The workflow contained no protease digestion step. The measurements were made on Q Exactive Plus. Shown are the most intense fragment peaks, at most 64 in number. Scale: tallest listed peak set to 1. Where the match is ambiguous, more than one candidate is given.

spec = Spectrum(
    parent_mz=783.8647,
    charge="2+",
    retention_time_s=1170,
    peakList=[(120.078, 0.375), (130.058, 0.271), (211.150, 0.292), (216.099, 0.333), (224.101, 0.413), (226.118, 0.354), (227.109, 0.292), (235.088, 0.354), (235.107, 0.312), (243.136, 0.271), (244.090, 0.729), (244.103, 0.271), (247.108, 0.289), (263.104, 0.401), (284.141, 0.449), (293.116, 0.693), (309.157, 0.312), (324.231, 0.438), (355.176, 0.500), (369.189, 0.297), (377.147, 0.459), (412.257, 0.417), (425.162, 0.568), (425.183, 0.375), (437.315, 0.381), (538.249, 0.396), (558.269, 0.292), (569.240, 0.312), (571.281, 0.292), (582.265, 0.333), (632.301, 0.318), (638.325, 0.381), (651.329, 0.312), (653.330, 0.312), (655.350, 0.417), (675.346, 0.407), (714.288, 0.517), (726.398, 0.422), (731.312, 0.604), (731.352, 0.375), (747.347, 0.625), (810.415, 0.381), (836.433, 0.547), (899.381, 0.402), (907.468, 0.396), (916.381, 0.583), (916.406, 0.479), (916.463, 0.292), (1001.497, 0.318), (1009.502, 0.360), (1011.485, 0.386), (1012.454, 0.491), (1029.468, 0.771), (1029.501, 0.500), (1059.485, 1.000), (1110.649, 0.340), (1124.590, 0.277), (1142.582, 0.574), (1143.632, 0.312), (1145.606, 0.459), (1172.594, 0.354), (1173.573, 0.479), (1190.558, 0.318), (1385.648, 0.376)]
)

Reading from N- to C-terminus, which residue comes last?
Tyrosine (Y).

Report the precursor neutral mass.
1565.715 Da, which is the difference m/z − 1.00728 multiplied by 2.

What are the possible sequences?
FDNPWAGGALINEY (99%)

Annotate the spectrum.
ion	m/z
b_10	1029.468
y_2-H2O	293.116
b_6	731.312
b_11	1142.582
y_3	425.162
b_6-NH3	714.288
int PWA	355.176
b_10-NH3	1012.454
b_9	916.406
y_11-NH3	1173.573
b_3	377.147
int ALIN	412.257
b_9-NH3	899.381
b_2	263.104
y_4	538.249
y_9	907.468
b_10-H2O	1011.485
b_13	1385.648
Imm-F	120.078
y_11-H2O	1172.594
a_2	235.107
y_5	651.329

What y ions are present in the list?
y3, y4, y5 and y9.